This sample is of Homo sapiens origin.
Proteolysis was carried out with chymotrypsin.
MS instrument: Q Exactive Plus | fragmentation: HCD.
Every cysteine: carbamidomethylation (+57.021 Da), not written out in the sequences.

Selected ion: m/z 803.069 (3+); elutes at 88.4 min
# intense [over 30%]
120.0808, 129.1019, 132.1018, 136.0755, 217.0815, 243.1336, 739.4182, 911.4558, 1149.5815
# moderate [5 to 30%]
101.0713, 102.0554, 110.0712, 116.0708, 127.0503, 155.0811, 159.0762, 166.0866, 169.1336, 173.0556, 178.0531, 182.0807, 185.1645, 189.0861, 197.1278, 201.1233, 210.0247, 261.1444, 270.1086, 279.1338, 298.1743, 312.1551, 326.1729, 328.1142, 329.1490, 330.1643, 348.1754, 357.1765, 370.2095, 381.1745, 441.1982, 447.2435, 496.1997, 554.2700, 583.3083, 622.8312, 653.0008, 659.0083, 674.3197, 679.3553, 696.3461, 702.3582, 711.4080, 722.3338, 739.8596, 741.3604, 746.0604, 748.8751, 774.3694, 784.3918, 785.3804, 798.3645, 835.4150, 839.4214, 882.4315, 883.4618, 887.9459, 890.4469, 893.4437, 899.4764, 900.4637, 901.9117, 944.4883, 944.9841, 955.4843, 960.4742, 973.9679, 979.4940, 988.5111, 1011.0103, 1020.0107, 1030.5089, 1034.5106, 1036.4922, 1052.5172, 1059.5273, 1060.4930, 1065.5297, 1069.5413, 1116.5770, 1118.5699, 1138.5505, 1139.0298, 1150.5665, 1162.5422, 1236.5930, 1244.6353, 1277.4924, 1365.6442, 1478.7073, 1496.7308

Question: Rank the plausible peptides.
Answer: GDPVESRGLPGPEDDKPTVISEL (high, 99%)

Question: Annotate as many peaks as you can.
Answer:
911.4558 b9
243.1336 y2-H2O
132.1018 y1
1065.5297 b11
102.0554 E immonium
348.1754 y3
883.4618 a9
748.8751 y14²⁺
1020.0107 y19²⁺
330.1643 y3-H2O
312.1551 int(DPV)
270.1086 b3
973.9679 b19²⁺
441.1982 int(DPVE)
893.4437 b9-H2O
261.1444 y2
1138.5505 b22²⁺
1069.5413 y20²⁺
298.1743 int(PTV)
1030.5089 b20²⁺
173.0556 b2
955.4843 y18²⁺
496.1997 int(PGPED)
1011.0103 y19-H2O²⁺
798.3645 b8
326.1729 int(PVE)
1496.7308 y14
381.1745 int(PGPE)
741.3604 b7
1116.5770 y10
739.8596 y14-H2O²⁺

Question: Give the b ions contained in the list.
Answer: b2, b3, b7, b8, b9, b11, b19, b20 and b22.

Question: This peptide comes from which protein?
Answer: SH3 and multiple ankyrin repeat domains protein 3 (SHANK3, Q9BYB0), residues 1550 to 1572.

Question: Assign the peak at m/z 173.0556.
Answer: Identity of m/z 173.0556: b2 - the first 2 residues (GD), charge 1+.

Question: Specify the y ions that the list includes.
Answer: y1, y2, y3, y10, y14, y18, y19 and y20.